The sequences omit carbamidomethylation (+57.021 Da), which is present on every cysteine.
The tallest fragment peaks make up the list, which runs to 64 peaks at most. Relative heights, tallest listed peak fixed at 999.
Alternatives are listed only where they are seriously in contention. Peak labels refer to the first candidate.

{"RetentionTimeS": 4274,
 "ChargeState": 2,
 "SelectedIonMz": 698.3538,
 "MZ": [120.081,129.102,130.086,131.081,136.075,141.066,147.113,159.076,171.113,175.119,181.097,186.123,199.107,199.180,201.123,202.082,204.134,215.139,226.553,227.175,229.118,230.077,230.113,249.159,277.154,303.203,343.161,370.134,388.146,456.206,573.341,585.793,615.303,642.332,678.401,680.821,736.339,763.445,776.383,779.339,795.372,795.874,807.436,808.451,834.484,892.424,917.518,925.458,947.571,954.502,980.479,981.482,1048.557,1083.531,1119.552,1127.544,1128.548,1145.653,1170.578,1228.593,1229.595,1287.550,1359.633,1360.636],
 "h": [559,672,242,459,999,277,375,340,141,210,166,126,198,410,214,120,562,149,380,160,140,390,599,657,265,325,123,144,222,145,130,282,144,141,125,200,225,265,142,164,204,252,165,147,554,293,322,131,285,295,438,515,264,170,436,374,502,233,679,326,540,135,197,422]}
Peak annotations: y1 (147.113), y7 (779.339), y8 (892.424), y11 (1119.552), b2 (277.154), y1-H2O (129.102), y1-NH3 (130.086), a2 (249.159), imm. Y (136.075)
Top candidate: YLAGVLDIDSSDK - favoured, 75%

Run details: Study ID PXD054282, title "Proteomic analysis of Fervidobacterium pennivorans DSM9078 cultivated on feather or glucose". Species: Fervidobacterium pennivorans DSM 9078. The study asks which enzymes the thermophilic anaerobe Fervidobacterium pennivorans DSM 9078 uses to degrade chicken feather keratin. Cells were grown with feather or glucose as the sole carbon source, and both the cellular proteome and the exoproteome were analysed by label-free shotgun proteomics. The sample: strain: DSM 9078; genome: CP003260. The protease here was trypsin. Mass spectrometer used: Orbitrap Exploris 480.